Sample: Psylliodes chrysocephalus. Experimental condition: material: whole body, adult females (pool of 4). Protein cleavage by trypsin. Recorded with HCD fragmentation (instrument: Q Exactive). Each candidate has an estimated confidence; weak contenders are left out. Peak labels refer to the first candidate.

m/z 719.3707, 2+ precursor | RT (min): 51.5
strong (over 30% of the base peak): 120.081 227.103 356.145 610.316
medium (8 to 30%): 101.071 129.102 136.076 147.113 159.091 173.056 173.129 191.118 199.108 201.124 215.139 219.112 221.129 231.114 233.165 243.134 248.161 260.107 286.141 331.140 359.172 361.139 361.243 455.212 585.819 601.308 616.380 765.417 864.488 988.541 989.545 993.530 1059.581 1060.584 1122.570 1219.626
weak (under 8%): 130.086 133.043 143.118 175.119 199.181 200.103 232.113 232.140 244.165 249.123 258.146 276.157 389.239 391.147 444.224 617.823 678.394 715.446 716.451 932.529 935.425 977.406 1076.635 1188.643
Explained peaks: y1 = 147.113, y2 = 248.161, y3 = 361.243, y6 = 678.394, y7 = 765.417, y8 = 864.488, y9 = 993.530, y10 = 1122.570, y11 = 1219.626, y11++ = 610.316, b2 = 219.112, y1-H2O = 129.102, y1-NH3 = 130.086, y11-H2O++ = 601.308, a2 = 191.118, int. PEE = 356.145, int. PEEV = 455.212, immonium F = 120.081
Candidate: FAPEEVSSMVLTK (confidence 99%)
Chemical formula: C64H104N14O21S | Calculated monoisotopic mass: 1436.7221 Da | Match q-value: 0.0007 | From protein: Heat shock protein 70 (PSYICH_LOCUS95, A0A9P0CH00) | Stretches of unproven order: F1-A2, S8-V10